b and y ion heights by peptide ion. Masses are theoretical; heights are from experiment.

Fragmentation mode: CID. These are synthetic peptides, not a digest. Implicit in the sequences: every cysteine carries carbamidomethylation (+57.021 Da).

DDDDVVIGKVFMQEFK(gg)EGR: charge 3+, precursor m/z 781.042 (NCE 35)
231.061; 20 "b2"
232.140; 40 "y2"
302.164; 20 "y4^2"
346.088; 90 "b3"
361.183; 100 "y3"
375.698; 60 "y5^2"
440.220; 60 "y6^2"
461.115; 250 "b4"
479.230; 20 "b9^2"
504.249; 70 "y7^2"
528.764; 60 "b10^2"
560.183; 330 "b5"
569.769; 190 "y8^2"
602.298; 60 "b11^2"
603.321; 300 "y4"
643.303; 130 "y9^2"
659.252; 330 "b6"
667.818; 250 "b12^2"
692.838; 90 "y10^2"
731.848; 140 "b13^2"
750.389; 440 "y5"
756.885; 310 "y11^2"
772.336; 200 "b7"
785.396; 80 "y12^2"
796.369; 50 "b14^2"
829.357; 60 "b8"
841.938; 1000 "y13^2"
869.903; 80 "b15^2"
879.432; 340 "y6"
891.472; 970 "y14^2"
941.006; 260 "y15^2"
957.452; 70 "b9"
990.972; 140 "b16^2"
998.520; 100 "y16^2"
1007.490; 260 "y7"
1055.494; 180 "b17^2"
1056.521; 310 "b10"
1084.004; 60 "b18^2"
1113.547; 40 "y18^2"
1138.531; 110 "y8"
1203.589; 100 "b11"
1285.599; 110 "y9"
1334.630; 80 "b12"
1384.668; 40 "y10"
1462.688; 20 "b13"
1591.731; 20 "b14"

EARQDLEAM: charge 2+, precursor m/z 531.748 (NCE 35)
150.058; 30 "y1"
201.087; 60 "b2"
221.095; 380 "y2"
243.127; 20 "b4^2"
350.138; 90 "y3"
357.188; 40 "b3"
421.704; 160 "b7^2"
431.708; 220 "y7^2"
457.222; 1000 "b8^2"
463.222; 30 "y4"
467.227; 50 "y8^2"
485.247; 50 "b4"
578.249; 10 "y5"
600.274; 30 "b5"
706.308; 20 "y6"
713.358; 240 "b6"
842.400; 640 "b7"
862.409; 70 "y7"
913.437; 430 "b8"

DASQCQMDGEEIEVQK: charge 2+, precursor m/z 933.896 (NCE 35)
275.171; 80 "y2"
374.240; 300 "y3"
402.162; 60 "b4"
503.282; 720 "y4"
562.193; 120 "b5"
616.366; 270 "y5"
653.303; 50 "y11^2"
690.251; 90 "b6"
733.319; 80 "y12^2"
745.409; 480 "y6"
797.348; 380 "y13^2"
821.292; 260 "b7"
840.864; 1000 "y14^2"
874.452; 60 "y7"
876.382; 180 "y15^2"
993.340; 30 "b9"
1046.500; 600 "y9"
1122.383; 210 "b10"
1177.541; 440 "y10"
1251.425; 220 "b11"
1305.599; 240 "y11"
1364.509; 510 "b12"
1465.630; 270 "y12"
1493.552; 300 "b13"
1592.620; 330 "b14"
1593.688; 300 "y13"
1720.679; 140 "b15"

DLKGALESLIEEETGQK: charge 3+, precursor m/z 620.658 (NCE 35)
229.118; 10 "b2"
243.140; 40 "b5^2"
275.171; 30 "y2"
332.193; 230 "y3"
357.213; 40 "b3"
364.203; 10 "b7^2"
407.719; 40 "b8^2"
410.688; 90 "y7^2"
433.241; 260 "y4"
464.261; 400 "b9^2"
467.230; 340 "y8^2"
485.272; 40 "b5"
520.803; 800 "b10^2"
523.772; 50 "y9^2"
562.283; 260 "y5"
567.288; 30 "y10^2"
585.324; 570 "b11^2"
598.356; 90 "b6"
631.809; 20 "y11^2"
649.846; 300 "b12^2"
688.351; 20 "y12^2"
691.326; 500 "y6"
714.367; 230 "b13^2"
723.870; 10 "y13^2"
727.398; 150 "b7"
764.891; 320 "b14^2"
793.401; 90 "b15^2"
814.430; 230 "b8"
816.428; 30 "y15^2"
820.368; 1000 "y7"
857.431; 950 "b16^2"
927.515; 720 "b9"
933.452; 380 "y8"
1040.599; 160 "b10"
1169.641; 30 "b11"

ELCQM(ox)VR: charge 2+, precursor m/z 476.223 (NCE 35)
175.119; 510 "y1"
243.134; 40 "b2"
274.187; 410 "y2"
275.144; 40 "y4^2"
355.160; 1000 "y5^2"
403.165; 50 "b3"
411.702; 30 "y6^2"
421.223; 490 "y3"
531.223; 20 "b4"
549.281; 800 "y4"
678.259; 30 "b5"
709.312; 230 "y5"
777.327; 50 "b6"